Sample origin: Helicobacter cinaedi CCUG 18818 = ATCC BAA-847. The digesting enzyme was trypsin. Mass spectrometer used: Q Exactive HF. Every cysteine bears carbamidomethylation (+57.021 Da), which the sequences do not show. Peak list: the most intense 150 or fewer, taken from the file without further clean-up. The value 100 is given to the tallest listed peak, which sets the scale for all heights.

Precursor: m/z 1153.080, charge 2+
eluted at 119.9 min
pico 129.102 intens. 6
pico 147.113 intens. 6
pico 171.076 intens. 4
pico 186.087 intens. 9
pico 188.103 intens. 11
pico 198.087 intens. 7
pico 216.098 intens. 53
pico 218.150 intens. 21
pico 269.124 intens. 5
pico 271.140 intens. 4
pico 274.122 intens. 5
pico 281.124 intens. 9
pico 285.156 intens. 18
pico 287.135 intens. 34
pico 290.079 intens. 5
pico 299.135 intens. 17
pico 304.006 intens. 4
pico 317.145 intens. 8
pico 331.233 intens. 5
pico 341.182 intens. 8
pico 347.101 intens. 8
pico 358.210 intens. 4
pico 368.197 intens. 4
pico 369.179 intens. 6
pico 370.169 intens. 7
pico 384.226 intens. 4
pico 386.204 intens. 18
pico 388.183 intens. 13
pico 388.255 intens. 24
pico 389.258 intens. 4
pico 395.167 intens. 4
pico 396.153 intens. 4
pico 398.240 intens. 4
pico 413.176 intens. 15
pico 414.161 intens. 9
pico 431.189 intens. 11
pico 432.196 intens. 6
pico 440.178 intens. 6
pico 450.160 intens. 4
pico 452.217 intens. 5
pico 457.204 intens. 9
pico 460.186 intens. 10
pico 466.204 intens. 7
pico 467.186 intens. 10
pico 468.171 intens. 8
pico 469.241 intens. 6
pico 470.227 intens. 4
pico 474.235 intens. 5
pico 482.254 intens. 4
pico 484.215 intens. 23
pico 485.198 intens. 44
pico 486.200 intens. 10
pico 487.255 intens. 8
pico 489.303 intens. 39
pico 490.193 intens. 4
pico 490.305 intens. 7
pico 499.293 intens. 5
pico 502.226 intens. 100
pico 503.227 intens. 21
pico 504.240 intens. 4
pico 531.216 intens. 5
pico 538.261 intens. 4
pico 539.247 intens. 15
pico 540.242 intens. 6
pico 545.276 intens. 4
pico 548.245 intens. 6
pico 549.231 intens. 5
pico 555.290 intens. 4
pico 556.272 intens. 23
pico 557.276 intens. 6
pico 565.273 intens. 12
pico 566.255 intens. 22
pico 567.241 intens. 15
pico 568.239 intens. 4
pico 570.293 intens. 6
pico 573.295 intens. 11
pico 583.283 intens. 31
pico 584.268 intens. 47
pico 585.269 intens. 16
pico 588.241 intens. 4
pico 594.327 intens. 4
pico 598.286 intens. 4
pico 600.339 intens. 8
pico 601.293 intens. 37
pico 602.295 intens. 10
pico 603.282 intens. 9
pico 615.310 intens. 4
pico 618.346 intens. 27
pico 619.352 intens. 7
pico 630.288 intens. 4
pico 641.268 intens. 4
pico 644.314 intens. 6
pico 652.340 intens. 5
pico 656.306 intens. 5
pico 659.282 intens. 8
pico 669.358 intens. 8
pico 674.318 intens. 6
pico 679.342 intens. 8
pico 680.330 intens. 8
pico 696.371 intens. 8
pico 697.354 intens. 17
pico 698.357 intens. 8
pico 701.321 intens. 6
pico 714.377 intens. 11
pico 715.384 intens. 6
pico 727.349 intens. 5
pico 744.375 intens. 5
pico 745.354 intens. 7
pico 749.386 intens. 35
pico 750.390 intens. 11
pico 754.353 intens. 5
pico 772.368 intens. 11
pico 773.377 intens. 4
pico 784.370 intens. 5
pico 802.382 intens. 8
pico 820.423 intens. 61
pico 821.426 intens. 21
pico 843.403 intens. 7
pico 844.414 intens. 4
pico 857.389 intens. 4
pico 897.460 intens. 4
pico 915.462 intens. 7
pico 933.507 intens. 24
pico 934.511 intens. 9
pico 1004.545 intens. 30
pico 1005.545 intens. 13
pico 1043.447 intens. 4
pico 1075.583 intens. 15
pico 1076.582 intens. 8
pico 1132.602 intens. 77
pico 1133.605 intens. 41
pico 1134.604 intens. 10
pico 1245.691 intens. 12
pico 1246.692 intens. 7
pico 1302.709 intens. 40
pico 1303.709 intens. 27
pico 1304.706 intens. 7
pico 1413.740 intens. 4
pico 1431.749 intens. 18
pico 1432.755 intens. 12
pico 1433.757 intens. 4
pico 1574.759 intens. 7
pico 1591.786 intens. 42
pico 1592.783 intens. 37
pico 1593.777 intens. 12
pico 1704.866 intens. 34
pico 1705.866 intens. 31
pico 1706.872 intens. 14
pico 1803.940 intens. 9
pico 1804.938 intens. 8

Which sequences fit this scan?
  NTTNAVICEGIGAAIAMETGIAK, high

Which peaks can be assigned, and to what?
129.10 -> y1-H2O, 147.11 -> y1, 186.09 -> internal-NA, 188.10 -> a2, 198.09 -> b2-H2O, 216.10 -> b2, 218.15 -> y2, 269.12 -> internal-TNA-H2O, 274.12 -> internal-IC, 285.16 -> internal-NAV, 287.14 -> internal-TNA, 290.08 -> internal-CE, 299.14 -> b3-H2O, 317.15 -> b3, 331.23 -> y3, 347.10 -> internal-CEG, 386.20 -> internal-TNAV, 388.18 -> internal-TTNA, 388.26 -> y4, 389.26 -> y4+i, 398.24 -> internal-NAVI, 413.18 -> b4-H2O, 414.16 -> b4-NH3, 431.19 -> b4, 432.20 -> b4+i, 460.19 -> internal-ICEG, 484.22 -> b5-H2O, 485.20 -> b5-NH3, 486.20 -> b5-NH3+i, 489.30 -> y5, 490.31 -> y5+i, 502.23 -> b5, 503.23 -> b5+i, 573.30 -> a6, 583.28 -> b6-H2O, 584.27 -> b6-NH3, 585.27 -> b6-NH3+i, 600.34 -> y6-H2O, 601.29 -> b6, 602.30 -> b6+i, 618.35 -> y6, 619.35 -> y6+i, 696.37 -> b7-H2O, 697.35 -> b7-NH3, 698.36 -> b7-NH3+i, 714.38 -> b7, 715.38 -> b7+i, 749.39 -> y7, 750.39 -> y7+i, 820.42 -> y8, 821.43 -> y8+i, 857.39 -> b8-NH3, 933.51 -> y9, 934.51 -> y9+i, 1004.55 -> y10, 1005.55 -> y10+i, 1043.45 -> b10-NH3, 1075.58 -> y11, 1076.58 -> y11+i, 1132.60 -> y12, 1133.61 -> y12+i, 1134.60 -> y12+2i, 1245.69 -> y13, 1246.69 -> y13+i, 1302.71 -> y14, 1303.71 -> y14+i, 1304.71 -> y14+2i, 1413.74 -> y15-H2O, 1431.75 -> y15, 1432.76 -> y15+i, 1433.76 -> y15+2i, 1574.76 -> y16-NH3, 1591.79 -> y16, 1592.78 -> y16+i, 1593.78 -> y16+2i, 1704.87 -> y17, 1705.87 -> y17+i, 1706.87 -> y17+2i, 1803.94 -> y18, 1804.94 -> y18+i

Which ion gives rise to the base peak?
The ion b5 accounts for m/z 502.226: the first 5 residues (NTTNA), charge 1+.

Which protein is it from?
Fumarate reductase flavoprotein subunit (frdA, A0AAI8MPC7), residues 225 to 247.

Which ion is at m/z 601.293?
The ion observed at m/z 601.293 is b6. It represents the first 6 residues (NTTNAV), charge 1+.